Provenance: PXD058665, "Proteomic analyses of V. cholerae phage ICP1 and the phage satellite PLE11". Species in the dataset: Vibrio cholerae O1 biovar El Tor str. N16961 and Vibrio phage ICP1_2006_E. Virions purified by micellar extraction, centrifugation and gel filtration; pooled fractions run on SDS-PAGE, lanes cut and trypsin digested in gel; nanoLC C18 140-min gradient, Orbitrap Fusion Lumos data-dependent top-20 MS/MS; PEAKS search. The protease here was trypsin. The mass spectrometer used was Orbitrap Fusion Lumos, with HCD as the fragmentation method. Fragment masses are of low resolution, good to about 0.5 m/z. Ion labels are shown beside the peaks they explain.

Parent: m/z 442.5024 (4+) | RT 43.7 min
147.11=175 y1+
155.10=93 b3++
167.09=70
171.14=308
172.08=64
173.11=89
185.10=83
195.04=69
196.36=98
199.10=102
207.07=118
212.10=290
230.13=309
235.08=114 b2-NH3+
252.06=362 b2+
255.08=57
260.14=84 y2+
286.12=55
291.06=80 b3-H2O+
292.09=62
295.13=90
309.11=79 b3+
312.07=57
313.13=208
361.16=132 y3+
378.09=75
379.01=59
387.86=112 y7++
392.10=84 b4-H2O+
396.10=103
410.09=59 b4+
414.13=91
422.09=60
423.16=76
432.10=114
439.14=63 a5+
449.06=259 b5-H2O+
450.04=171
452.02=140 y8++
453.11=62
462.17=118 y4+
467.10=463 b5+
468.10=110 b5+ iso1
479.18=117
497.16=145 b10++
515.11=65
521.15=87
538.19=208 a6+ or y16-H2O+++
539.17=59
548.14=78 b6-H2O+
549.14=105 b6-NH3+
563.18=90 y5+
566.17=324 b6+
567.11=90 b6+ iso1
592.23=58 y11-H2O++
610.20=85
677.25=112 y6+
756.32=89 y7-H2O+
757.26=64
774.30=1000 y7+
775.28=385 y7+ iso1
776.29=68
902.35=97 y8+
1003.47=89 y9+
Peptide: HNGTGVVVTKPNTTTLK
Certainty: firm, 99%
Modifications: none; Molecular formula: C76H131N23O25; Monoisotopic mass: 1765.9686 Da; Precursor error: +6.7 ppm; Share of listed intensity explained: 61%; Cleavages seen: 14 of 16; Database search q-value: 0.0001; Measured neutral mass: 1765.980 Da; Order taken from the database: H1-N2